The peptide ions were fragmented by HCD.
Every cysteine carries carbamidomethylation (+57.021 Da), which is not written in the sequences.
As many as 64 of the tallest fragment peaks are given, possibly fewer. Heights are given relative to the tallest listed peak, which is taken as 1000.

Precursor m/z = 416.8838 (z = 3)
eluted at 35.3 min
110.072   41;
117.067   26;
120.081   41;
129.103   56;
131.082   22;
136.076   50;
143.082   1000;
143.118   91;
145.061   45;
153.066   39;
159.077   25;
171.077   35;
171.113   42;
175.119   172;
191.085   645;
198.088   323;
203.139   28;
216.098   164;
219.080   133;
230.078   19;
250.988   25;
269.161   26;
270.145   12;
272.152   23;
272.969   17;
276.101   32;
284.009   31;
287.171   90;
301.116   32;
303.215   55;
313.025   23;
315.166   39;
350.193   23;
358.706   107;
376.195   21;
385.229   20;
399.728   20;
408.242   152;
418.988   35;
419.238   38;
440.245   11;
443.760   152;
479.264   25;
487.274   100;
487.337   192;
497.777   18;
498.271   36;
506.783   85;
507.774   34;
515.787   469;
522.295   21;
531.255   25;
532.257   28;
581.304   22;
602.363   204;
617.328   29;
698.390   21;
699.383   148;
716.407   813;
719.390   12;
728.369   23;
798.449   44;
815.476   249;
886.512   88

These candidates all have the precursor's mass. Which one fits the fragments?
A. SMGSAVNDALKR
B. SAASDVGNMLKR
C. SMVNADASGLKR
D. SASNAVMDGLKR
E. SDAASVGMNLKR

A: SMGSAVNDALKR.

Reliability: 99%
Matched peaks: int. GS-CO (117.067); int. SA-CO (131.082); int. AV-CO (143.118); int. GS (145.061); int. SA (159.077); int. AV (171.113); y1 (175.119); a2 (191.085); int. GSA-H2O (198.088); int. GSA (216.098); b2 (219.080); int. ND (230.078); b3 (276.101); int. NDA (301.116); y2 (303.215); int. GSAV (315.166); y6-NH3^2 (350.193); y6^2 (358.706); y7-NH3^2 (399.728); y7^2 (408.242); y8^2 (443.760); y9^2 (487.274); y4 (487.337); y10-H2O^2 (506.783); y10^2 (515.787); y11^2 (581.304); y5 (602.363); y6-H2O (698.390); y6-NH3 (699.383); y6 (716.407); y7-NH3 (798.449); y7 (815.476); y8 (886.512)